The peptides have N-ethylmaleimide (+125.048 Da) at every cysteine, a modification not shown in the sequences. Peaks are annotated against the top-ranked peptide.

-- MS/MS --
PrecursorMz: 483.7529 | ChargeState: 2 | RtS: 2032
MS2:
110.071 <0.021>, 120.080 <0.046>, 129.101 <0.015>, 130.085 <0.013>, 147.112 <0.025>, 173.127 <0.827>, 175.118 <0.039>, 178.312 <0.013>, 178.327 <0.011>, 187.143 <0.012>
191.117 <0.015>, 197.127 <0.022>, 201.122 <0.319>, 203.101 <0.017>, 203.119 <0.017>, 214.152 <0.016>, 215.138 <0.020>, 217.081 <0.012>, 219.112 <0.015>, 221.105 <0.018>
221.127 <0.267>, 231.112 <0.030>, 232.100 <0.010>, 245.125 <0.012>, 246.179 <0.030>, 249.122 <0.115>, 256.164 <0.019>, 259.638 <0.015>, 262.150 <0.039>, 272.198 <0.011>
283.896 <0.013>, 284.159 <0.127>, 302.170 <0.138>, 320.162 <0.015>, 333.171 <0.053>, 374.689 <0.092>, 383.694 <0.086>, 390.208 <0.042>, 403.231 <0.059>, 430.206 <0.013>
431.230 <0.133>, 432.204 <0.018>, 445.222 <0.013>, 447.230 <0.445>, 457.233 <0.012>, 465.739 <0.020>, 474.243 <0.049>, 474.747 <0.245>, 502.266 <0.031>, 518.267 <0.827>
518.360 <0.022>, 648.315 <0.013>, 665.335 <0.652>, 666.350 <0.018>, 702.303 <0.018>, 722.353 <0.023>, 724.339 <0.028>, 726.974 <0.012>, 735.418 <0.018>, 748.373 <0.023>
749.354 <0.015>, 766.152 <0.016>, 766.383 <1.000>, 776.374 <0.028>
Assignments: immonium F = 120.080 | a2 = 173.127 | y1 = 175.118 | int(LT-CO) = 187.143 | int(FA-CO) = 191.117 | int(LT-H2O) = 197.127 | b2 = 201.122 | int(LT) = 215.138 | int(FA) = 219.112 | int(TF-CO) = 221.127 | int(TF-H2O) = 231.112 | y2-NH3 = 245.125 | int(TF) = 249.122 | y5++ = 259.638 | y2 = 262.150 | b3-H2O = 284.159 | b3 = 302.170 | int(TFA) = 320.162 | y6++ = 333.171 | y7-H2O++ = 374.689 | y7++ = 383.694 | y3 = 390.208 | y4-NH3 = 430.206 | b4-H2O = 431.230 | y4 = 447.230 | p-H2O++ = 474.747 | b5-H2O = 502.266 | y5 = 518.267 | y6-NH3 = 648.315 | y6 = 665.335 | y7-H2O = 748.373 | y7-NH3 = 749.354 | y7 = 766.383
Best hit: SLTFAGQSR
Estimated confidence: 99%
Modifications: none; Molecular formula: C41H67N13O14

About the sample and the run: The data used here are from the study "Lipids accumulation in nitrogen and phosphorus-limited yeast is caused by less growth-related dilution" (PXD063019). Species in the dataset: Yarrowia lipolytica and Rhodotorula toruloides. Conditions of this sample: strain: IFO0880; material: cells; method: label-free data-dependent acquisition, Orbitrap Fusion Lumos. Cleavage enzyme: trypsin. For these spectra the fragmentation method was HCD.